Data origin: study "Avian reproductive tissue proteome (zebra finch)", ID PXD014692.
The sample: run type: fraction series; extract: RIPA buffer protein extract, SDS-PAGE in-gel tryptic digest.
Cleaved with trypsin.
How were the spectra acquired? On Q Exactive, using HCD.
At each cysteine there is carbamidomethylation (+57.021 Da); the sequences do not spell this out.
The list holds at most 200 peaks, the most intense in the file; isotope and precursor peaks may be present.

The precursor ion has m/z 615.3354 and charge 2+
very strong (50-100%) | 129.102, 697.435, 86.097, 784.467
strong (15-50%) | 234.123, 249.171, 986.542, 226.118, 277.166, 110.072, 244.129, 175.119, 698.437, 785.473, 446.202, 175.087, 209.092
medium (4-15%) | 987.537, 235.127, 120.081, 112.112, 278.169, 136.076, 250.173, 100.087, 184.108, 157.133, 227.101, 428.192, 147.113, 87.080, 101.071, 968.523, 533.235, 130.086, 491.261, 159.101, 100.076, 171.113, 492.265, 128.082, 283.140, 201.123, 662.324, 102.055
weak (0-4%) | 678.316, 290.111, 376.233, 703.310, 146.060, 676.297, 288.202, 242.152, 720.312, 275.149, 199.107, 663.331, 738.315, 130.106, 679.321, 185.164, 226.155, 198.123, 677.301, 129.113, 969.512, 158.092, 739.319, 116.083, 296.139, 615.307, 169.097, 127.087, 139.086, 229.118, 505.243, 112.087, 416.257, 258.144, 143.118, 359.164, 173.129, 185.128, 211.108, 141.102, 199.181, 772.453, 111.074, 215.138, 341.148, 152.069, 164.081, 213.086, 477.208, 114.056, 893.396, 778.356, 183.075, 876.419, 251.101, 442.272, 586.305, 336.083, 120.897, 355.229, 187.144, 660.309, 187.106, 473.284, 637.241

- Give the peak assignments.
  Imm-L/I 86.10
Imm-Q 101.07
Imm-R-17 112.09
Imm-R 129.11
internal PA-28 141.10
internal AL-28 157.13
y1-17 158.09
internal PA 169.10
y1 175.12
internal AL 185.13
b2-18 226.12
b2-17 227.10
internal LQ 242.15
b2 244.13
y2 288.20
internal W(ox)S 290.11
y3 416.26
b3-18 428.19
b3 446.20
a4 505.24
b4 533.24
y6 697.44
y6 13C 698.44
y7 784.47
y7 13C 785.47
y8-18 968.52
y8-17 969.51
y8 986.54

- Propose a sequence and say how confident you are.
  1. DKW(ox)SPALQIR	probable

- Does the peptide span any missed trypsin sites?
  It contains 1, located after K2.

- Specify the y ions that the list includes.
  y1, y2, y3, y6, y7 and y8.